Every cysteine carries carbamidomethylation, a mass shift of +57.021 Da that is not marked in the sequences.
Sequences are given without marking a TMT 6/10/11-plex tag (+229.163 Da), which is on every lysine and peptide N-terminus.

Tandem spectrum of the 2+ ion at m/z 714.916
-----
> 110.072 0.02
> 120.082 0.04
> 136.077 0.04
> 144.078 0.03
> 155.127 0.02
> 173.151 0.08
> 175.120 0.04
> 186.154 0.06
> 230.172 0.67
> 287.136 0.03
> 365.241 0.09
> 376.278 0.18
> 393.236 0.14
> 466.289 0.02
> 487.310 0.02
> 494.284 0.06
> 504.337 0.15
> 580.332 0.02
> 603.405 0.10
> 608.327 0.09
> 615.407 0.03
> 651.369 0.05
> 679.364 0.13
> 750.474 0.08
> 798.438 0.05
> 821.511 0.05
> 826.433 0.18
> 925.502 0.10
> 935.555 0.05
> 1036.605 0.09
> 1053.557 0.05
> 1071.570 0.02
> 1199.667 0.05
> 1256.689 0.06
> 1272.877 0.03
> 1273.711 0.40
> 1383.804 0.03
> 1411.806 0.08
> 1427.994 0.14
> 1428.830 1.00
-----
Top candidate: YTNAFVQK
Certainty: near certain
Mods: only the fixed ones
Formula: C61[13C]8H107N13[15N]2O17
Share of listed intensity explained: 76%
Cleavages seen: 7 of 7
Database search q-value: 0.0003
Neutral mass: 1427.817 Da
Order taken from the database: none
Assignments: precursor 1428.83, whole tag 230.17, y1 376.28, b5 826.43, y2 504.34, b1 393.24, b4 679.36, b6 925.50, y3 603.41, b3 608.33, a1 365.24, y7 1036.61, y4 750.47, b2 494.28, b7 1053.56, y5 821.51, a4 651.37, a5 798.44, y6 935.56, immonium F 120.08, immonium Y 136.08, internal-TNA 287.14, y2-NH3 487.31, a3 580.33, a2 466.29

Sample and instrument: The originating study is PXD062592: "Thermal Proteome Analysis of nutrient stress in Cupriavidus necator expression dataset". Taxonomy: Cupriavidus necator H16. Enzyme used for proteolysis: trypsin. Acquisition instrument: Q Exactive. Peaks come from MaxQuant's processed lists, in which most multiply charged fragments are given as 1+.